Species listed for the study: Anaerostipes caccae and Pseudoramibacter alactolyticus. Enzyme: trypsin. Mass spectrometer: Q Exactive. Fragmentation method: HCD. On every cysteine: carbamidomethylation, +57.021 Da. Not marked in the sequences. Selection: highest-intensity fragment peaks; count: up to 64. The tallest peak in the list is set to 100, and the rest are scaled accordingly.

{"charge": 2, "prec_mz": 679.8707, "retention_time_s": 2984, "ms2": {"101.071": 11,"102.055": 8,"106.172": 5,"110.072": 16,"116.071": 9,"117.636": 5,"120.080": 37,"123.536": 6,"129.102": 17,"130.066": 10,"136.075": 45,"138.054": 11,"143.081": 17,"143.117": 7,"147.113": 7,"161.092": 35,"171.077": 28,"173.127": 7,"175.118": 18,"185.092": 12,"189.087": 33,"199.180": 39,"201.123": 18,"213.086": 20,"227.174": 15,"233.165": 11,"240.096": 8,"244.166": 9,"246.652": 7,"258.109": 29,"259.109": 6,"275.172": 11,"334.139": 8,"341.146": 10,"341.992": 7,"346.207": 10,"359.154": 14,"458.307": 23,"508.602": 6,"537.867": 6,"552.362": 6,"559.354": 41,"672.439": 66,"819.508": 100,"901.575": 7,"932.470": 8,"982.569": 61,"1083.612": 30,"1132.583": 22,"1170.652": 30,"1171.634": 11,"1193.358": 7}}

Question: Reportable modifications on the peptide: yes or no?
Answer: No modification to report.

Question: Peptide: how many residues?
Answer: The peptide is 12 residues long.

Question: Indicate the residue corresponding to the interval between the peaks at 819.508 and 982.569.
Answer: The two peaks differ by 163.061; this matches tyrosine (Y), residue mass 163.063.

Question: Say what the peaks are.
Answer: imm F 120.080, imm Y 136.075, a2 161.092, b2-H2O 171.077, y1 175.118, b2 189.087, internal-IL-CO 199.180, internal-IL 227.174, b3-H2O 258.109, b4-H2O 359.154, y4 458.307, y5 559.354, y6 672.439, y7 819.508, y8 982.569, y9 1083.612, y10 1170.652

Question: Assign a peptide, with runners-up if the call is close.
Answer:
  TSSTYFLTGILR (confidence 99%)

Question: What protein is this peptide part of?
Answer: UDP-N-acetylmuramyl-tripeptide synthetase (murE, E6MGL1, Pseudoramibacter alactolyticus), residues 142 to 153.

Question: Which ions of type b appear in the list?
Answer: b2.